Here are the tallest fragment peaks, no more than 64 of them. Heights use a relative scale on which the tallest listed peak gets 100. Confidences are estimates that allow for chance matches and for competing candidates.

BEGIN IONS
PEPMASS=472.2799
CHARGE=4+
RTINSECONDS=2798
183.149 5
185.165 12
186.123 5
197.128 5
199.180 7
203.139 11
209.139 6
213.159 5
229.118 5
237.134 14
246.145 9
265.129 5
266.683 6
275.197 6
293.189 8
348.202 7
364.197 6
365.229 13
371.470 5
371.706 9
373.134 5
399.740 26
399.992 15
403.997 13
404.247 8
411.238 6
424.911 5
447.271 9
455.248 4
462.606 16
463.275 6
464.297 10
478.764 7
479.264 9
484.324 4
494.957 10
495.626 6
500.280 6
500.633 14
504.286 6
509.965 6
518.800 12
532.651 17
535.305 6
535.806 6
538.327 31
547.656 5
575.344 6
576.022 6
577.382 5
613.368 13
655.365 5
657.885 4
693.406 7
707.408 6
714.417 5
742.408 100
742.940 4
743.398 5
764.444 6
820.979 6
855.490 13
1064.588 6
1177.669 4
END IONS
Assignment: KVHVIFNYKGKNVLIN
Est. probability: 90%
PTMs: none; Molecular formula: C89H144N24O21; Monoisotopic mass: 1885.0938 Da; Matched intensity: 15%; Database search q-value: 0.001; Protein's organism: Homo sapiens
What each peak is:
mz,ion
229.118,y2-NH3
246.145,y2
348.202,b3-NH3
365.229,b3
411.238,b7-NH3^2
447.271,b4-NH3
464.297,b4
509.965,b13^3
547.656,b14^3
577.382,b5
655.365,y11^2
657.885,b11^2
764.444,b13^2
820.979,b14^2

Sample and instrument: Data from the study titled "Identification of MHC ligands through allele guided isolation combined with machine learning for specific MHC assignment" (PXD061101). Origin (species): Homo sapiens. Sample details: strain: LP-1; material: cell line MHC class I immunopeptides; extract: sequential acetonitrile elution (mix). Proteolytic digestion was not part of the sample preparation. Note that the data were acquired on Q Exactive with HCD fragmentation.